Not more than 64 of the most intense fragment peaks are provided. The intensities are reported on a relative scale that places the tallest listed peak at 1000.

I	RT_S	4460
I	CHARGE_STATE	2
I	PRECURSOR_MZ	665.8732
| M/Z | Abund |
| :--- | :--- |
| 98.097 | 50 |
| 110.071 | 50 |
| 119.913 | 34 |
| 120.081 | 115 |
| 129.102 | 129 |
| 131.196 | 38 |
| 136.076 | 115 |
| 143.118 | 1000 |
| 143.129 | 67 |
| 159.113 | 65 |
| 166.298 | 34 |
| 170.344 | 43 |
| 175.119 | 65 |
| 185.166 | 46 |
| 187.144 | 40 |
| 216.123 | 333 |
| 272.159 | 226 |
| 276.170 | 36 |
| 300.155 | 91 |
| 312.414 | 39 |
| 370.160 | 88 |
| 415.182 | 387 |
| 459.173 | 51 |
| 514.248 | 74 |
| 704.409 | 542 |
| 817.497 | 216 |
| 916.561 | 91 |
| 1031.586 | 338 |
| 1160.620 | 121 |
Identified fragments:
y1 175.12
y2 276.17
y6 704.41
y7 817.50
y8 916.56
y9 1031.59
y10 1160.62
b2 300.16
b3 415.18
b4 514.25
a1 143.12
a2 272.16
Imm-F 120.08
Likeliest peptide: [Carbamidomethyl]-LEDVLPLAFTR, probability 0.85
Modified residues: carbamidomethylation on the N-terminus | Error: +1.9 ppm | Matched intensity: 73% | Bonds covered: 7 of 10 | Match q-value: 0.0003 | Source protein: Heterochromatin protein 1-binding protein 3 (Hp1bp3, Q3TEA8) | Location: 259-269 | Organism: Mus musculus | Residues whose order the peaks leave open: P6-F9

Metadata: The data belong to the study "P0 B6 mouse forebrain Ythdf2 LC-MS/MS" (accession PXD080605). The sample material stems from Mus musculus. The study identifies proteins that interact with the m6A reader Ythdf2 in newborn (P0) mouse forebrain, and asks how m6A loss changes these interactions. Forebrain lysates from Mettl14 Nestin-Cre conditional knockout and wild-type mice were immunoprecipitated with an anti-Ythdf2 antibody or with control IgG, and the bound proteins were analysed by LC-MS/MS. Experimental condition: strain: C57BL/6; material: forebrain; time: postnatal day 0; genotype: Mettl14 conditional knockout (Nestin-Cre); treatment: Ythdf2 antibody pull-down; extract: co-immunoprecipitation, in-gel digest. Cleaved with trypsin. Acquisition details: instrument Q Exactive Plus, fragmentation HCD.